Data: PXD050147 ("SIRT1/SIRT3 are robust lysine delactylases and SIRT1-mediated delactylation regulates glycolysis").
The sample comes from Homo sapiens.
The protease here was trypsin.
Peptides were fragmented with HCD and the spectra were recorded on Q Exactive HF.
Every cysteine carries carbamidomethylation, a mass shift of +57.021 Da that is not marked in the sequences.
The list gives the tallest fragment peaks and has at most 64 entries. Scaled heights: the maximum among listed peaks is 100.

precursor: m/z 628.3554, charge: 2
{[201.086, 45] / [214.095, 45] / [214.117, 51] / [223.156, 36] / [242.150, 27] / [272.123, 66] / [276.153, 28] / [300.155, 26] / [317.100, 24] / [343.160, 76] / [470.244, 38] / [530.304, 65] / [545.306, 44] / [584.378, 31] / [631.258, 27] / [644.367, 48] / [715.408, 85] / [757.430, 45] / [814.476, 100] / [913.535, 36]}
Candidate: AEAAVVAVAEK[+42.0106]R (99%)
Theoretical neutral mass: 1254.6932 Da | Intensity explained: 55% | Bond coverage: 7 of 11 | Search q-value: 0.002 | Protein: Selenoprotein H (SELENOH, Q8IZQ5) | Species: Homo sapiens | Neutral mass: 1254.696 Da
Peaks accounted for: y4 545.306, y5 644.367, y6 715.408, y7 814.476, b2 201.086, b3 272.123, b4 343.160, int(AAV) 242.150, int(EK[+42.0106]) 300.155